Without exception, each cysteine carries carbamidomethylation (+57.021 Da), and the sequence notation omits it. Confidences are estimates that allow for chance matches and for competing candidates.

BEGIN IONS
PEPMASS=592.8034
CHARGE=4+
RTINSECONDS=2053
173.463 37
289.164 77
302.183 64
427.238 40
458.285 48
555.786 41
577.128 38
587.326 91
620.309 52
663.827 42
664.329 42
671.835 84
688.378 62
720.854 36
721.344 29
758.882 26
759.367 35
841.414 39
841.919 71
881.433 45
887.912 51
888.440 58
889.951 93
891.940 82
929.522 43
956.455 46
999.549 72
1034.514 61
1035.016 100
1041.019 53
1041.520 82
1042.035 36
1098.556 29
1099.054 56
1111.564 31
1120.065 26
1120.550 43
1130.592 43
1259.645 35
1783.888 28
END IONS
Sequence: VGQRETLQNSEQEQPKPNTGK
Confidence in the match: almost certain
Modifications: none | Chemical formula: C97H162N32O37 | Calculated mass: 2367.1779 Da | Error: +2.8 ppm | Share of listed intensity explained: 68% | Species: Mus musculus
Fragment assignments:
289.164  z3
302.183  c3
427.238  z8^2
458.285  c4
555.786  z10^2
587.326  c5
620.309  z11^2
663.827  z12^2
664.329  z12^2 isotope
688.378  c6
720.854  z13^2
758.882  c13^2
841.414  z15^2
841.919  z15^2 isotope
891.940  z16^2
929.522  c8
956.455  z17^2
1034.514  z18^2
1035.016  z18^2 isotope
1041.019  c18^2
1041.520  c18^2 isotope
1098.556  z19^2
1099.054  z19^2 isotope
1120.065  c20^2
1130.592  c10
1259.645  c11
1783.888  z16+1

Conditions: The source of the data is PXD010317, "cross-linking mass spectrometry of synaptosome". Sample source (organism): Mus musculus. Synaptosomes/microsomes isolated by sucrose-gradient centrifugation, cross-linked with 1 mM DSSO, reduced, alkylated, Lys-C/trypsin digested, SCX fractionated; C18 reversed-phase LC on Orbitrap with CID-MS2-MS3-ETD-MS2 acquisition. Enzyme used for proteolysis: trypsin. MS2 spectra: ETD, acquired on LTQ Orbitrap Elite.